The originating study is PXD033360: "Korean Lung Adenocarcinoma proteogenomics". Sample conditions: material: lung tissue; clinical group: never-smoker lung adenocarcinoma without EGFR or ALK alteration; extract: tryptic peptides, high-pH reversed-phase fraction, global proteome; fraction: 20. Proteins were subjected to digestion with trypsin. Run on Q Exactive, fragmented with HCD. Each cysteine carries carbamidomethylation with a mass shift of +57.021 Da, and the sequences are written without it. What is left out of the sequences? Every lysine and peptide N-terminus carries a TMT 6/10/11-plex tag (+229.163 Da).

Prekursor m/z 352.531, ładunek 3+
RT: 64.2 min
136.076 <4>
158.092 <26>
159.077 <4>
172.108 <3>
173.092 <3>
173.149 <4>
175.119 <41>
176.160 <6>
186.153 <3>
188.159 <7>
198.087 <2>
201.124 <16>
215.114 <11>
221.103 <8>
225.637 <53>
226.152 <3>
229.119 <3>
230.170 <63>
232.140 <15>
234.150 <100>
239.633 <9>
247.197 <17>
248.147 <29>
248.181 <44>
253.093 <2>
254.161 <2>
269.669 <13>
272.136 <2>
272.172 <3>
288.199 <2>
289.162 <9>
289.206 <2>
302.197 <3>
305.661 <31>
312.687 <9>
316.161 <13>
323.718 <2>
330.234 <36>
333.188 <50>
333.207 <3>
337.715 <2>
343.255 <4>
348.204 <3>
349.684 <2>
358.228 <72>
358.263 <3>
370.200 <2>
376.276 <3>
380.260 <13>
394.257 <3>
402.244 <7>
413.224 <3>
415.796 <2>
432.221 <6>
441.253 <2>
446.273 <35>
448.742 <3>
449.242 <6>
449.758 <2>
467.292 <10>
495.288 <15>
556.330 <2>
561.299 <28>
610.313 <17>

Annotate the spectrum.
358.228 (b1) | 230.170 (intact tag) | 333.188 (y3) | 175.119 (y1) | 330.234 (a1) | 446.273 (y4) | 305.661 (b3^2) | 248.147 (b2^2) | 561.299 (y5) | 158.092 (y1-NH3) | 610.313 (b3) | 201.124 (int(DI-CO)) | 495.288 (b2) | 232.140 (y2) | 316.161 (y3-NH3) | 215.114 (y2-NH3) | 467.292 (a2) | 239.633 (b2-NH3^2) | 159.077 (int(TG)) | 229.119 (int(DI)) | 349.684 (y6^2) | 253.093 (int(HD))

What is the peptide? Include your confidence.
QHDITGR, probability 0.99

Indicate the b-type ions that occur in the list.
b1, b2 and b3.

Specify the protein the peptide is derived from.
Sterile alpha motif domain-containing protein 12 (SAMD12, Q8N8I0), residues 103 to 109.

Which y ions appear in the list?
y1, y2, y3, y4, y5 and y6.